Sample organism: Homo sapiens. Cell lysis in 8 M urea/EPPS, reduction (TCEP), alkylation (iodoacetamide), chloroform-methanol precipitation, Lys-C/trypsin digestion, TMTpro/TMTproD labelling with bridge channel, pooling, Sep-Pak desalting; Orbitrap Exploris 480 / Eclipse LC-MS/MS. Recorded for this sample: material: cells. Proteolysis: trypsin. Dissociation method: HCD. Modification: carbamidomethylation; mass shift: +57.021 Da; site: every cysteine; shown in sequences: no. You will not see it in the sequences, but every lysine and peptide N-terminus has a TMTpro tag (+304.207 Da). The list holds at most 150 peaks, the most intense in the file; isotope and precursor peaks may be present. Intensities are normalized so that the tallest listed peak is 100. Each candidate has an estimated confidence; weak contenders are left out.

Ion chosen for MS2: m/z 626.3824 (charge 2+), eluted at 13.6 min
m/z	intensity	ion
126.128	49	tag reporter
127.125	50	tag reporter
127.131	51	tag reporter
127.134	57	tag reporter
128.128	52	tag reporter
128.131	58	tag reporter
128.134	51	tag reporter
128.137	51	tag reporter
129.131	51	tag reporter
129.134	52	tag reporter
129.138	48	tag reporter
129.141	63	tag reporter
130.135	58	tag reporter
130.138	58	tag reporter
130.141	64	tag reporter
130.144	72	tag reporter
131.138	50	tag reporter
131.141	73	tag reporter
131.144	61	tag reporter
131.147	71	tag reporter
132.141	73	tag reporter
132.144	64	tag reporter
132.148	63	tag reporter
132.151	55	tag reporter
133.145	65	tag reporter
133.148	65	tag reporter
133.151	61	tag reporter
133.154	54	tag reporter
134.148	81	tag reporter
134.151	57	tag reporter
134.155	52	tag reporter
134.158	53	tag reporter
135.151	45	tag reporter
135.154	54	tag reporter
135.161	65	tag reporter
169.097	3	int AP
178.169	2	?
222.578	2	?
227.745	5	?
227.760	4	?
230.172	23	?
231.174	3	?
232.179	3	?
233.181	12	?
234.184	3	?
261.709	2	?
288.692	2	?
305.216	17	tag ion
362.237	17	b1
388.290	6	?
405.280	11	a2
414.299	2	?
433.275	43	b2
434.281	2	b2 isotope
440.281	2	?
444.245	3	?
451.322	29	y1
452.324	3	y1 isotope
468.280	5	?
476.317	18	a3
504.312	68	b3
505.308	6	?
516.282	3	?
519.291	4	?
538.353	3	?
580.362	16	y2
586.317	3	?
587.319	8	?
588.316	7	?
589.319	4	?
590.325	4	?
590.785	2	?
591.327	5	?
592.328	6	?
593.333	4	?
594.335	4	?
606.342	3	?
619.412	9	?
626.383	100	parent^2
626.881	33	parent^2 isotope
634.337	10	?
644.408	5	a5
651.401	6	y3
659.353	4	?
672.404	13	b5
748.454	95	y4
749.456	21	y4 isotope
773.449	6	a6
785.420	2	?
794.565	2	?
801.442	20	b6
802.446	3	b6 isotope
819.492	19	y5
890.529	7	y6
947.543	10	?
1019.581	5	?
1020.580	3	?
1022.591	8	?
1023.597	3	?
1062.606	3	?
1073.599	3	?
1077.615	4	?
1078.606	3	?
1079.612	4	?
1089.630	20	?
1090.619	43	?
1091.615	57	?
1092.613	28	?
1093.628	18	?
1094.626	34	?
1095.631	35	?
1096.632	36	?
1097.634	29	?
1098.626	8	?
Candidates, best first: {"GAAPAEK": "almost certain"}
Monoisotopic mass: 1250.7480 Da
Precursor error: +1.8 ppm
Backbone bonds with an ion: 6 of 6
Source protein: Guanine nucleotide-exchange factor SEC12 (PREB, Q9HCU5)
Residues: 120-126
Species: Homo sapiens
Precursor neutral mass: 1250.750 Da
Order not shown by the fragments: none